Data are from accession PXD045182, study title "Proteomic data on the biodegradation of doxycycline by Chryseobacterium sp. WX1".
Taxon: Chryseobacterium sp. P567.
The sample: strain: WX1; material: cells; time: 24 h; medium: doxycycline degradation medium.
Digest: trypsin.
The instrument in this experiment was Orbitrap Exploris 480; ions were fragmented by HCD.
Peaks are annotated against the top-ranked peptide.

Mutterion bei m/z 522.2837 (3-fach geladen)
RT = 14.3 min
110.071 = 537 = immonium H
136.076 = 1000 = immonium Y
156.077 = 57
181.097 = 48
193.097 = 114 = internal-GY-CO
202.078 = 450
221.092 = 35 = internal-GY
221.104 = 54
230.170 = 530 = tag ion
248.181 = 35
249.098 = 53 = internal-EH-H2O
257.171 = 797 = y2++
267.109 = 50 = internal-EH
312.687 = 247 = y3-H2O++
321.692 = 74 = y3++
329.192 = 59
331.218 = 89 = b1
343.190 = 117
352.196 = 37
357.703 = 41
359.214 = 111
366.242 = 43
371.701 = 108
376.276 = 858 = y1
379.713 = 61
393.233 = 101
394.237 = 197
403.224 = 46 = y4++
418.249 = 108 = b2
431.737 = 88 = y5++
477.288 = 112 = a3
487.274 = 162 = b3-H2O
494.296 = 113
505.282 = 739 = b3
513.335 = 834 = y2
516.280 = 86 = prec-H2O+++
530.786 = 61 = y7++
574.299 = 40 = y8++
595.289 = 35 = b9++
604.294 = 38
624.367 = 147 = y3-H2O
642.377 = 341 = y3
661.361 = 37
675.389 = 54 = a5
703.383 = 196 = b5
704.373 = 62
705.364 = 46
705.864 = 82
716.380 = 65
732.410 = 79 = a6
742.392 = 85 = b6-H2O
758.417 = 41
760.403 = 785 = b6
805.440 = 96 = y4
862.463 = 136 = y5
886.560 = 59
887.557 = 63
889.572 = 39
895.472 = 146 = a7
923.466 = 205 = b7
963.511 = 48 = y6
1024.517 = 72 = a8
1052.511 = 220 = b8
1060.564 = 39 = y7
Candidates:
  (tmt)-TSSPTGYEHK(tmt), probability 0.99
Error: -0.4 ppm
Explained intensity: 81%
Bond coverage: 9 of 9
Observed mass: 1563.829 Da
Specificity: one end was not made by the enzyme